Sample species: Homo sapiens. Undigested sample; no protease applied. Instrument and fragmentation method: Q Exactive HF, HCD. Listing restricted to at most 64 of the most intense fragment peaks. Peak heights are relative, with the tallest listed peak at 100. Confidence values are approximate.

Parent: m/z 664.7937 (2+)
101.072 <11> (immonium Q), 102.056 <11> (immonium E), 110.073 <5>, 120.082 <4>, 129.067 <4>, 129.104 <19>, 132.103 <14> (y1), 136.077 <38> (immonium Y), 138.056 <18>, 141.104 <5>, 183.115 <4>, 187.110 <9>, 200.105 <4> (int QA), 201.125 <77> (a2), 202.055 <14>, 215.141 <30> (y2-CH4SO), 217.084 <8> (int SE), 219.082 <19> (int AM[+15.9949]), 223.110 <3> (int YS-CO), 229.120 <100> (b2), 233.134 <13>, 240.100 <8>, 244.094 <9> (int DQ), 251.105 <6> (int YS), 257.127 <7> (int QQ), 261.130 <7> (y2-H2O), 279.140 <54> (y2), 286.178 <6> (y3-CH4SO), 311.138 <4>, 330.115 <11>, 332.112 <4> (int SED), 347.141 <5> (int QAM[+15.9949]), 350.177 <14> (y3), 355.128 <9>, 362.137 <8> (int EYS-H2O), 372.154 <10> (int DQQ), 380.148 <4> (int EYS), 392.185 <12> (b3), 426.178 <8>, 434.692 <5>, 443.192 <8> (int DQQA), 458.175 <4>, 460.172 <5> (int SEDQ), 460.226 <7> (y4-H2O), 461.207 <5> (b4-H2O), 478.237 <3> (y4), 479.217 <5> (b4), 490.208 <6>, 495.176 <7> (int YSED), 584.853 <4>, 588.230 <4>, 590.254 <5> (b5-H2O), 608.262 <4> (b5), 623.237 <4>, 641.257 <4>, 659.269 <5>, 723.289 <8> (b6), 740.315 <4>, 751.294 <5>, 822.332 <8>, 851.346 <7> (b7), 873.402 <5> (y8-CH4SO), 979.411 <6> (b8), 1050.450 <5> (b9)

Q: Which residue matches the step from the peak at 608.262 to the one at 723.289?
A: A residue mass of 115.027, that of aspartate (D), matches the observed gap of 115.027.

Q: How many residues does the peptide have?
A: A total of 11 residues.

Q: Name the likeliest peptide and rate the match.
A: VEYSEDQQAM[+15.9949]L
Confidence: confident

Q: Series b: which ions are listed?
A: b2, b3, b4, b5, b6, b7, b8 and b9.

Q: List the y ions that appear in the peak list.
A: y1, y2, y3 and y4.